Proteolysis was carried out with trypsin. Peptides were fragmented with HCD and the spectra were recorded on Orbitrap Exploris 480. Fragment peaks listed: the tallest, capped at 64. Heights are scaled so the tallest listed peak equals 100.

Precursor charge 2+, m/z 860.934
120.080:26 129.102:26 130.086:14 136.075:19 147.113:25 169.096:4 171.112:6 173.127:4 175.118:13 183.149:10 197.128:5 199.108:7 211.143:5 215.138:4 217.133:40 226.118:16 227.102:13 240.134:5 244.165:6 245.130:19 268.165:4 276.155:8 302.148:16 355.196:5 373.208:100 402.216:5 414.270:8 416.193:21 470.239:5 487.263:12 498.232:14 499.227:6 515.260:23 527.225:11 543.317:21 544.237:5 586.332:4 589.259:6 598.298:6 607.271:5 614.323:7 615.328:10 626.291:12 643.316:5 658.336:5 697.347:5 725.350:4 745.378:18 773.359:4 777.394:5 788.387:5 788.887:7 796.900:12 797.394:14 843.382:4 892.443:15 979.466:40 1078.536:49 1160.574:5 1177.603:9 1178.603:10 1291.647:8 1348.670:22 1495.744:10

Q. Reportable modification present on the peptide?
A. No, there is none to report.

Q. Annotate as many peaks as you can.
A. 147.113 y1 +K; 276.155 y2 +E; 373.208 y3 +P; 543.317 y5 +GL; 658.336 y6 +D; 745.378 y7 +S; 892.443 y8 +F; 979.466 y9 +S; 1078.536 y10 +V; 1177.603 y11 +V; 1291.647 y12 +N; 1495.744 y14 +FG; 796.900 y15++ +P; 226.118 b3 +GAP; 643.316 b7; 1348.670 b14; 129.102 y1-H2O; 130.086 y1-NH3; 355.196 y3-H2O; 1160.574 y11-NH3; 788.387 y15-NH3++; 527.225 b6-NH3; 626.291 b7-NH3; 725.350 b8-NH3; 615.328 a7; 169.096 internal AP; 171.112 internal GL; 183.149 internal LP-CO; 199.108 internal PE-CO; 211.143 internal LP; 217.133 internal PF-CO; 227.102 internal PE; 245.130 internal PF; 268.165 internal GLP; 302.148 internal PFG; 416.193 internal PFGN; 515.260 internal PFGNV; 120.080 F immonium; 788.887 y15-NH3++ isotope; 1178.603 y11 isotope

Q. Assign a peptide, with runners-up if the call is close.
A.
* GAPFGNVVSFSDGLPEK, probability 0.99